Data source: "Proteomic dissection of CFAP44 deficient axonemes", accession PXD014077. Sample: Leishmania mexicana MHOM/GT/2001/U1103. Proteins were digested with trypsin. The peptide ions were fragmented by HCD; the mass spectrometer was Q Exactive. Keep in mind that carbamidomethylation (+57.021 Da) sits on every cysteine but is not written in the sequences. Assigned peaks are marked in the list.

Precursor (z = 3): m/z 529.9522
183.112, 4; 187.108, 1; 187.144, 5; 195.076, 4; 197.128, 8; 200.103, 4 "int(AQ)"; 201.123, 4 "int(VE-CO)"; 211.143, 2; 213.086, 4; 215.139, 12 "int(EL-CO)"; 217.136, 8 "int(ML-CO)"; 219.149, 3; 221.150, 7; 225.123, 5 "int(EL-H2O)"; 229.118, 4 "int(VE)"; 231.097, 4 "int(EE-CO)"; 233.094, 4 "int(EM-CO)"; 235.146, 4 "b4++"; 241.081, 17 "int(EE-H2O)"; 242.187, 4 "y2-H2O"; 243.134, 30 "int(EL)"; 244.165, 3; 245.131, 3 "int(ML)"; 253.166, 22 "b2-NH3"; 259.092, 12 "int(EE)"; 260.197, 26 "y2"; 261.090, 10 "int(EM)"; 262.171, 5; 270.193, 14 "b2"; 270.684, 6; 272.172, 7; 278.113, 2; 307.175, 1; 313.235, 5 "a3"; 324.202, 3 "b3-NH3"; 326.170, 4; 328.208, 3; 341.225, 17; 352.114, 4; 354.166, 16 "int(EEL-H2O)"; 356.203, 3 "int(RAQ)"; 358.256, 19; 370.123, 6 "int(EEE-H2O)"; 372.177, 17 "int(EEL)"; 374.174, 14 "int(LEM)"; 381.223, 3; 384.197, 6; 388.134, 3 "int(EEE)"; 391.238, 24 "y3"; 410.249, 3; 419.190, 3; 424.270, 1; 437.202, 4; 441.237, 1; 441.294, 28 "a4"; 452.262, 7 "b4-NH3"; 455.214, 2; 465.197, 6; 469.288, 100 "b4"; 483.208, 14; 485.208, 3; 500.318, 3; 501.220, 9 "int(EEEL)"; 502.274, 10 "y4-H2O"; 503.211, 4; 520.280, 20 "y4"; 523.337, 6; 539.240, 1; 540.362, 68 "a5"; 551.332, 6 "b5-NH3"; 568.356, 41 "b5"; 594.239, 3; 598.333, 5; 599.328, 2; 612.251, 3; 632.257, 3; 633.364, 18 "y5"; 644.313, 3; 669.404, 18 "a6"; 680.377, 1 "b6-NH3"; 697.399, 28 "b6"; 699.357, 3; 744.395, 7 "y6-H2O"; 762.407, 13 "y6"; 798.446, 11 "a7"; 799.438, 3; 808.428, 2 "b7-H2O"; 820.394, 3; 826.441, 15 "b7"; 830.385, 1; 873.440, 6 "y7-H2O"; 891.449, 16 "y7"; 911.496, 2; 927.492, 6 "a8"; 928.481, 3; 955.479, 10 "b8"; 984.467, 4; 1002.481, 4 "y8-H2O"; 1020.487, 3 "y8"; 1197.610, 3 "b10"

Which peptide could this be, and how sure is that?
LRAQVEEELEMLK [secure, 99%]

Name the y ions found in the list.
y2, y3, y4, y5, y6, y7 and y8.

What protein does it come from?
Paraflagellar rod protein 2C (LMXM_16_1430, E9AQV6), residues 571 to 583; the same sequence is also encoded elsewhere (other genes: 1).

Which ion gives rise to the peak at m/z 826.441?
m/z 826.441 is labelled b7, which refers to the first 7 residues (LRAQVEE), charge 1+.